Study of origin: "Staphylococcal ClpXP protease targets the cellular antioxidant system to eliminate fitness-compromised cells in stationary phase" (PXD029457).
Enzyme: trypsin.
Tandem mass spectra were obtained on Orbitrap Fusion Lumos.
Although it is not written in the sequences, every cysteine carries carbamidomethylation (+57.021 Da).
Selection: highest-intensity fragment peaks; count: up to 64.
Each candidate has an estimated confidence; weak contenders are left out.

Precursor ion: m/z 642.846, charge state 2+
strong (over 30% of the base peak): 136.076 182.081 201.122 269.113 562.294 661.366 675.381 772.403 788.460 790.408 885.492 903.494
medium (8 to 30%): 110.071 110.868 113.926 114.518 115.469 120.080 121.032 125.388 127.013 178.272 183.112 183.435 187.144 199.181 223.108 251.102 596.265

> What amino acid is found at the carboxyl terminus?
Tyrosine [Y].

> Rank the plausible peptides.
{"EVPVHVELISY": "very strong"}

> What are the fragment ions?
269.113 = y2, 675.381 = internal-PVHVEL, 182.081 = y1, 903.494 = b8, 772.403 = b7-18, 562.294 = b5, 201.122 = a2, 790.408 = b7, 661.366 = b6, 136.076 = Imm-Y, 251.102 = y2-18, 110.071 = Imm-H

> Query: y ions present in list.
y1 and y2.

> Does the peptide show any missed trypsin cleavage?
Zero missed sites.

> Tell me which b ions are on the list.
b5, b6, b7 and b8.

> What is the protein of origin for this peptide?
Uncharacterized protein (AS572_02945, A0A229LXT7), residues 84 to 94 (other genes whose proteins hold it: 2).